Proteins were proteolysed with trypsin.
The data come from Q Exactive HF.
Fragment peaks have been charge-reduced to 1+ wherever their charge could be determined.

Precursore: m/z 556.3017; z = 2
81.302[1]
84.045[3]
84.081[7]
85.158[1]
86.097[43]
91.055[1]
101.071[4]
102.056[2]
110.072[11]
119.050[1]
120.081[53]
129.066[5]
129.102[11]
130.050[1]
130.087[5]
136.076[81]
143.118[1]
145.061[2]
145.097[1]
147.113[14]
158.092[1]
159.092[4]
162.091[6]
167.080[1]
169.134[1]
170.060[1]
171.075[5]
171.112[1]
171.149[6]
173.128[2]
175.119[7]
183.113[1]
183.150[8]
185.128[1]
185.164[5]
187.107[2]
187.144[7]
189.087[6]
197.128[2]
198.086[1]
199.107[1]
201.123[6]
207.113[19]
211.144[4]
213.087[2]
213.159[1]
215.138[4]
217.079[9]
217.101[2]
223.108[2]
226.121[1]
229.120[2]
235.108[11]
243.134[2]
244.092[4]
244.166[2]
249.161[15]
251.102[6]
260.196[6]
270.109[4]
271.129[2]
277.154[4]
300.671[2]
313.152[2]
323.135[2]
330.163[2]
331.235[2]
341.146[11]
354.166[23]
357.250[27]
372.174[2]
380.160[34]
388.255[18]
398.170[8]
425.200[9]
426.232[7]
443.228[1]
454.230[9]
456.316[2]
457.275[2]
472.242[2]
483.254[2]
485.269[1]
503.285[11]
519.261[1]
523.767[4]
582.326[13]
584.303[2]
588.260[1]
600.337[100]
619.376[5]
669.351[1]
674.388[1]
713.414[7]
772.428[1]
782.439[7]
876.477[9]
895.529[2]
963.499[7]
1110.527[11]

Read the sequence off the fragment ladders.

The 2+ precursor at m/z 556.3017 corresponds to a neutral mass of 1110.589 Da.

y series from the C-terminal end, starting value H2O + H+ (19.018):
y1 147.113: +128.095 = K
y2 260.196: +113.083 = L/I
y3 357.250: +97.054 = P
y4 456.316: +99.066 = V
y5 619.376: +163.060 = Y
y6 782.439: +163.063 = Y
y7 895.529: +113.090 = L/I
Spacing between the final y ion and MH+: 216.07 = a gap that fits D + T, or E + S (order open)

We read the b series from the N-terminus, starting from a proton (1.007):
b2 217.079: +216.072 = a gap that fits D + T, or E + S (order open)
b3 330.163: +113.084 = L/I

The steps fix [216.072]LYYVPLK, where a mass stands for residues that they leave open. Mass does not tell L from I, so L stands for either.

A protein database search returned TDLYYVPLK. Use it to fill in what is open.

- TD: calculated 216.075, observed 216.072
Its calculated mass is 1110.596 Da, and the precursor gives 1110.589.

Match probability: 90%
Fragment ions: [(136.076, "Imm-Y"), (86.097, "Imm-L/I"), (357.250, "y3"), (147.113, "y1"), (129.102, "y1-H2O"), (217.079, "b2"), (782.439, "y6"), (84.081, "Imm-K-NH3"), (260.196, "y2"), (189.087, "a2"), (130.087, "y1-NH3"), (619.376, "y5"), (456.316, "y4"), (330.163, "b3"), (895.529, "y7")]